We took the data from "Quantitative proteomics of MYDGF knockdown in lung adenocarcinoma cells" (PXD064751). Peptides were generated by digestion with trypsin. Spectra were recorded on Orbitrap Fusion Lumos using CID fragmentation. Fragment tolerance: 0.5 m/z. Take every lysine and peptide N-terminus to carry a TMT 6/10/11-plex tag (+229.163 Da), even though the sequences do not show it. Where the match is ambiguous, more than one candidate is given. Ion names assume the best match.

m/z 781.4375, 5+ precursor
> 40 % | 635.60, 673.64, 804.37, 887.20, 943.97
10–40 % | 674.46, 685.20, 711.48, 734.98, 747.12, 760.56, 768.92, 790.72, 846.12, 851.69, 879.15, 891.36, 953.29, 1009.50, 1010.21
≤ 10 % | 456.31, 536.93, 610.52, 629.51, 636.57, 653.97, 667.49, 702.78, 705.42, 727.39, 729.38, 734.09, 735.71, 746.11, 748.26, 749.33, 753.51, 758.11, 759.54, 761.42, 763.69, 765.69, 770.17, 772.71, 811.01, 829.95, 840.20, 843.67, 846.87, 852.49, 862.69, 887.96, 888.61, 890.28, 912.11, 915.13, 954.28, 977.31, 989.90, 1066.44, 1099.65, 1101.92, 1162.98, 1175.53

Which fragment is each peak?
456.31 y4 | 635.60 y9++ | 685.20 y10++ | 747.12 b9++ | 790.72 b10++ | 804.37 y20+++ | 851.69 y12++ | 887.20 y13++ | 943.97 y14++ or b14-H2O++ | 953.29 b14++ | 1009.50 b15++

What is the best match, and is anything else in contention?
ISGIKDFSWSPGGNIIAFWVPEDKDIPAR (confidence 99%)

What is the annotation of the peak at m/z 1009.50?
The ion observed at m/z 1009.50 is b15++. It represents the first 15 residues (ISGIKDFSWSPGGNI), charge 2+.

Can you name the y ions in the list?
y4, y9, y10, y12, y13 and y20.

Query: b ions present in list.
b9, b10, b14 and b15.